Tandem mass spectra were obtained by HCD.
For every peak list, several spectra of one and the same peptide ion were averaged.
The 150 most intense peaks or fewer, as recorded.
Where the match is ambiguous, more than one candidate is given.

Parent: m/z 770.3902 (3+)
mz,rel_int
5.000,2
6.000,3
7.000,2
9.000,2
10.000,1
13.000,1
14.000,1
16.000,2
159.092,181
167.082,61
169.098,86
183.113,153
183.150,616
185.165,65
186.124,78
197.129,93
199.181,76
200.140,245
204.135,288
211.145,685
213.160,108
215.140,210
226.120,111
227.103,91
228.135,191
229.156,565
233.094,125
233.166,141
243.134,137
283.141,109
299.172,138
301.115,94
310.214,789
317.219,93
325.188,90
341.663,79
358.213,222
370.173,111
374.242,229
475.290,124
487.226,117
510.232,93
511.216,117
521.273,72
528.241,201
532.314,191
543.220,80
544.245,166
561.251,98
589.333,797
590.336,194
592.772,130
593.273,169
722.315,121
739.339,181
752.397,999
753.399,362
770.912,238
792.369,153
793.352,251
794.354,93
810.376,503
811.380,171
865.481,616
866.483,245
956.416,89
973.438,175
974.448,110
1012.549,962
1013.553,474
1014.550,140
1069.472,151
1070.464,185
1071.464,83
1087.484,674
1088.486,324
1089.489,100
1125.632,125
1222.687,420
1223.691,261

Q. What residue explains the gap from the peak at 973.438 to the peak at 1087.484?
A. The gap amounts to 114.046; the matching residue is asparagine (N) at residue mass 114.043.

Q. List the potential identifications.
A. QVADNPGGAYNPLFLYGGTGLGK
How sure: 99%

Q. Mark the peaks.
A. 183.150 [int(PL-CO)] | 186.124 [y2-H2O+] | 200.140 [a2+] | 204.135 [y2+] | 211.145 [int(PL)] | 228.135 [b2+] | 283.141 [int(PGGA)] | 299.172 [b3+] | 301.115 [int(ADN)] | 317.219 [y3+] | 325.188 [int(NPL)] | 358.213 [int(PLF)] | 374.242 [y4+] | 475.290 [y5+] | 510.232 [b5-H2O+] | 511.216 [b5-NH3+] | 528.241 [b5+] | 532.314 [y6+] | 589.333 [y7+] | 590.336 [y7+ M+1] | 722.315 [b8-NH3+] | 739.339 [b8+] | 752.397 [y8+] | 753.399 [y8+ M+1] | 792.369 [b9-H2O+] | 793.352 [b9-NH3+] | 794.354 [b9-NH3+ M+1] | 810.376 [b9+] | 811.380 [b9+ M+1] | 865.481 [y9+] | 866.483 [y9+ M+1] | 956.416 [b10-NH3+] | 973.438 [b10+] | 974.448 [b10+ M+1] | 1012.549 [y10+] | 1013.553 [y10+ M+1] | 1014.550 [y10+ M+2] | 1069.472 [b11-H2O+] | 1070.464 [b11-NH3+] | 1071.464 [b11-NH3+ M+1] | 1087.484 [b11+] | 1088.486 [b11+ M+1] | 1089.489 [b11+ M+2] | 1125.632 [y11+] | 1222.687 [y12+] | 1223.691 [y12+ M+1]

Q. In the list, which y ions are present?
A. y2, y3, y4, y5, y6, y7, y8, y9, y10, y11 and y12.

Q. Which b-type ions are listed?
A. b2, b3, b5, b8, b9, b10 and b11.

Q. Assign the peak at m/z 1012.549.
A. The peak at m/z 1012.549 is the ion y10+, which here means the last 10 residues (FLYGGTGLGK), charge 1+.

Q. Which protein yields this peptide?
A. Chromosomal replication initiator protein DnaA (dnaA, P03004), residues 156 to 178.